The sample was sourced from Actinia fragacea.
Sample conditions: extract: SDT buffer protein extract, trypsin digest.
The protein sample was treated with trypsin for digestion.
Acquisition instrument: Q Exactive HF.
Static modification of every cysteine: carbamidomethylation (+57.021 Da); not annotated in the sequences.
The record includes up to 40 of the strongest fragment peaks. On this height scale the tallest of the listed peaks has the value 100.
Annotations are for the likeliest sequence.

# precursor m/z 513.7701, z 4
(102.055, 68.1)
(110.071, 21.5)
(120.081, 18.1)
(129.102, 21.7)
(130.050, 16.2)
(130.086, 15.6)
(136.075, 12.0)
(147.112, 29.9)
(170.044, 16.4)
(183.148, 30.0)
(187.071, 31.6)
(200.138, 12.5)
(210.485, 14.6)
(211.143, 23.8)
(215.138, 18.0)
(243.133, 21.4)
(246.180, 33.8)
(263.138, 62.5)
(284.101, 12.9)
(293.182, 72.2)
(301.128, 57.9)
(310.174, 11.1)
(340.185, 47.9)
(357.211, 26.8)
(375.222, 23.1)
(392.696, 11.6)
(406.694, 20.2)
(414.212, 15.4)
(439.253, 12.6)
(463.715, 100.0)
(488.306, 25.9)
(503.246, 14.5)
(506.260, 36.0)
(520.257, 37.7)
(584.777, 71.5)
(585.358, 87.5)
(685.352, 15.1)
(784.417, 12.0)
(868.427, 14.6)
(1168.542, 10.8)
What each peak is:
ion	m/z
y1	147.112
y2	246.180
y3	375.222
y4	488.306
y5	585.358
y5^2+	293.182
b2	301.128
b3	414.212
b6^2+	406.694
b7^2+	463.715
b8^2+	520.257
b9	1168.542
b9^2+	584.777
y1-H2O	129.102
y1-NH3	130.086
y3-H2O	357.211
int PI-CO	183.148
int GE	187.071
int PI	211.143
int IE-CO	215.138
int IE	243.133
int EPI	340.185
int PIEV	439.253
E immonium	102.055
H immonium	110.071
F immonium	120.081
Y immonium	136.075
Proposed peptide: YHLNFHNIEIGEPIEVK - 0.99
Formula: C95H142N24O27; Monoisotopic mass: 2051.0476 Da; Share of listed intensity explained: 79%; Backbone bonds with an ion: 11 of 16; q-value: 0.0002; Source protein: Proteasome subunit beta (LOC116299225, A0A6P8I584); Residues: 89-105